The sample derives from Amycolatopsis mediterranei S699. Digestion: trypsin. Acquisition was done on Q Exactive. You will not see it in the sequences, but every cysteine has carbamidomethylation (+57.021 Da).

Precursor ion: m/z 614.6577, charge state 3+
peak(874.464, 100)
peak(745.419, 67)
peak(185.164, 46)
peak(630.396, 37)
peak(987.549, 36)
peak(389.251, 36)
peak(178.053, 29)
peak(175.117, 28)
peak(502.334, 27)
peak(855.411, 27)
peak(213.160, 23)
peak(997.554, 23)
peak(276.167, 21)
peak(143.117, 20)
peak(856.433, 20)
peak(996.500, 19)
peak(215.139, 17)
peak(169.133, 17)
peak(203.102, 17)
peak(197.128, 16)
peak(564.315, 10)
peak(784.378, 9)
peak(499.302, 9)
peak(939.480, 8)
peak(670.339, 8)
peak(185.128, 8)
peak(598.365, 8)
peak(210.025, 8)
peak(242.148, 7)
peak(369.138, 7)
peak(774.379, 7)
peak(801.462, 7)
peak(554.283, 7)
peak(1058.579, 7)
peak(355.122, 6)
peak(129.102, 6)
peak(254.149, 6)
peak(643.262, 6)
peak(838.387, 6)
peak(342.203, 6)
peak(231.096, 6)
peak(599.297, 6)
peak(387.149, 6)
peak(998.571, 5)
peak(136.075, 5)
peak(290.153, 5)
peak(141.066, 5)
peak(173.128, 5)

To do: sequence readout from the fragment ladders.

The precursor's neutral mass is 1840.951 Da, given m/z 614.6577 and charge 3+.

Start at 19.018 (water plus a proton) and follow the y series from the C-terminus:
y1 175.117: +156.099 = R
y2 276.167: +101.050 = T
y3 389.251: +113.084 = L/I
y4 502.334: +113.083 = L/I
y5 630.396: +128.062 = Q
y6 745.419: +115.023 = D
y7 874.464: +129.045 = E
y8 987.549: +113.085 = L/I
y9 1058.579: +71.030 = A
What remains between the final y ion and the whole peptide (MH+)? 783.38 = an unassigned stretch

b ladder from the N-terminus, baseline proton = 1.007:
b2 213.160: +212.153 = a gap, perhaps L/I + V
b3 342.203: +129.043 = E
b5 599.297: +257.094 = a gap, perhaps C(+57.02) + P, or E + Q
b6 670.339: +71.042 = A
b7 784.378: +114.039 = N
b8 855.411: +71.033 = A

What the steps support is [gap 212.153]E[gap 257.094]ANALEDQLLTR; they leave the rest open. Each L may be isoleucine.

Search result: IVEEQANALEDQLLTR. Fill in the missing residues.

212.153 = IV (calculated 212.152)
257.094 = EQ (calculated 257.101)
Total: 1840.953 Da calculated, 1840.951 Da from the precursor.

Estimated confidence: 0.99
Fragment assignments: {"175.117": "y(1)", "185.128": "int(AL)", "185.164": "a(2)", "197.128": "int(LT-H2O)", "213.160": "b(2)", "215.139": "int(LT)", "242.148": "int(QL)", "276.167": "y(2)", "342.203": "b(3)", "369.138": "int(EEQ-H2O)", "387.149": "int(EEQ)", "389.251": "y(3)", "502.334": "y(4)", "599.297": "b(5)", "630.396": "y(5)", "670.339": "b(6)", "745.419": "y(6)", "784.378": "b(7)", "838.387": "b(8)-NH3", "855.411": "b(8)", "856.433": "y(15)-NH3²⁺", "874.464": "y(7)", "987.549": "y(8)", "1058.579": "y(9)"}